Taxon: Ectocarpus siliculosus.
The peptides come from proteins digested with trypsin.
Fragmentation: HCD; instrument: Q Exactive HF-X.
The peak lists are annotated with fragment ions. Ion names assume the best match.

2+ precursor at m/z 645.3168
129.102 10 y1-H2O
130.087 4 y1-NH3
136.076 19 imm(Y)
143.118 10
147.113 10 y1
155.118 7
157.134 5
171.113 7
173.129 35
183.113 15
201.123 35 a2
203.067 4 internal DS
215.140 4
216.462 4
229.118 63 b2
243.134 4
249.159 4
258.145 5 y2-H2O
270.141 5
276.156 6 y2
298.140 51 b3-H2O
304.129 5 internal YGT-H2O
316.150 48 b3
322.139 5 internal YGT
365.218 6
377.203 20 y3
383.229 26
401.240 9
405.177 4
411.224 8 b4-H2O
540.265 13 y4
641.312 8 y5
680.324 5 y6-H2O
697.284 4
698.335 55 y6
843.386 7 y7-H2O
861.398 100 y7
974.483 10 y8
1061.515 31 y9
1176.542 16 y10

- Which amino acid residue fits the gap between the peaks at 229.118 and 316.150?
  That is a gap of 87.032, so it matches serine (S) (residue mass 87.032).

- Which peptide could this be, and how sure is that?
  LDSIYGTYTEK [0.99]

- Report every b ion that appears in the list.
  b2 and b3.